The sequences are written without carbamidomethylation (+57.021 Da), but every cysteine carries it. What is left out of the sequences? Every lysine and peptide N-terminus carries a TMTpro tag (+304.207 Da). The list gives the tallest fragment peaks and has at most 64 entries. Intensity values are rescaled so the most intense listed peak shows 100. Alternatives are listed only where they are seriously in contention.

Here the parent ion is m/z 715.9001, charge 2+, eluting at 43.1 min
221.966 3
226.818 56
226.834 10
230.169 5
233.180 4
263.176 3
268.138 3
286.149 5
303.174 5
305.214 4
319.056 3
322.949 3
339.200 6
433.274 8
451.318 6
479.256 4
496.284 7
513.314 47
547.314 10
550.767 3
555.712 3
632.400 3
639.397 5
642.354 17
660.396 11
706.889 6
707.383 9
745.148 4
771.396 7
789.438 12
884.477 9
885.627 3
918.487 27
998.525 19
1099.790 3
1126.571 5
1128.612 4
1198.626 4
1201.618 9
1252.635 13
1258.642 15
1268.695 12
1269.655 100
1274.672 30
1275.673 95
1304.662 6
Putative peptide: QNIEEPIQR
Certainty: 99%
Modifications: only the fixed ones | Error: +0.5 ppm | Backbone bonds with an ion: 6 of 8 | Organism: Bdellovibrio bacteriovorus | Precursor neutral mass: 1429.786 Da | Stretches of unproven order: P6-I7, Q8-R9
Assignments: 513.314 y4, 918.487 b5, 998.525 y8, 642.354 y5, 789.438 b4, 660.396 b3, 547.314 b2, 707.383 parent-NH3 2+, 884.477 y7, 433.274 b1, 771.396 y6, 496.284 y4-NH3, 339.200 int. PIQ, 706.889 parent-H2O 2+, 286.149 y2-NH3, 303.174 y2, 305.214 intact tag, 1128.612 b7, 632.400 a3

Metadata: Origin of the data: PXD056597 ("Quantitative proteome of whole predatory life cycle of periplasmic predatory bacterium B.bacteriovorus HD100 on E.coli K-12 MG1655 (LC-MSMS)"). This sample is of Bdellovibrio bacteriovorus HD100 origin. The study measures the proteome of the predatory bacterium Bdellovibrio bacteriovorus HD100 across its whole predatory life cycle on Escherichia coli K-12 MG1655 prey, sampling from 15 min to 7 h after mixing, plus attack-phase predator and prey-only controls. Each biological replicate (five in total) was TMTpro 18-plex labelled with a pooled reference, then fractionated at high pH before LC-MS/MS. Sample details: strain: HD100 and K-12 MG1655; material: cell pellet; genotype: wild type; medium: Ca/HEPES buffer. The digest was prepared with trypsin. Spectrometer: Orbitrap Fusion Lumos.